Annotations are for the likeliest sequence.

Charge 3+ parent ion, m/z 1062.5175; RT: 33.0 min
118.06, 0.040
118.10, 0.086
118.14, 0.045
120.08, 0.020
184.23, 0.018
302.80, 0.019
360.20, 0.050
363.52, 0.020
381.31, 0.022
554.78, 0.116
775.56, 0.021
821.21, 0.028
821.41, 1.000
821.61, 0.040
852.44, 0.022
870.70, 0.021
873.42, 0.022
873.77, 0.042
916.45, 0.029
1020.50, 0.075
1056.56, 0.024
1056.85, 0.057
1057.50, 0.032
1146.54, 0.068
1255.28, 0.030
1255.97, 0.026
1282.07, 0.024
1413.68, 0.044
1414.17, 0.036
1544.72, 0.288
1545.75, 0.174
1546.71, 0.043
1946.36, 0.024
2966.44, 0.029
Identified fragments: immonium F = 120.08; y3 = 360.20; b9++ = 554.78; b14++ = 821.41; y9 = 916.45; b18++ = 1020.50; precursor-NH3+++ = 1056.85; y11 = 1146.54; b26++ = 1413.68; y15 = 1544.72
Proposed sequence: AYAFDRLRDSLFADPSVDTEGVSPTDNAR
Reliability: low, 60%
Also possible: none found
Neutral mass: 3184.531 Da

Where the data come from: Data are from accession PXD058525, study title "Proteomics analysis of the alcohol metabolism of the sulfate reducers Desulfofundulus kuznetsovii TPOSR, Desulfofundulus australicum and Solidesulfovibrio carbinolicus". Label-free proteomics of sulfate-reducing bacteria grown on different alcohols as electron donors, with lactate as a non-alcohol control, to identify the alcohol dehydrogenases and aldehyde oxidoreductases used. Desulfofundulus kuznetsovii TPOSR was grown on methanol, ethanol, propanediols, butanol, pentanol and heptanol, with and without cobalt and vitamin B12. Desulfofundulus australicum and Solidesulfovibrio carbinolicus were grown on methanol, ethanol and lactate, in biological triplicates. Sample details: material: cells; genotype: wild type; treatment: electron donor: ethanol; dose: 20 mM; medium: sulfate basal medium with cobalt and vitamin B12; time: mid-exponential phase. The protease used was trypsin. Fragmentation by HCD; spectra measured on Orbitrap Exploris 480.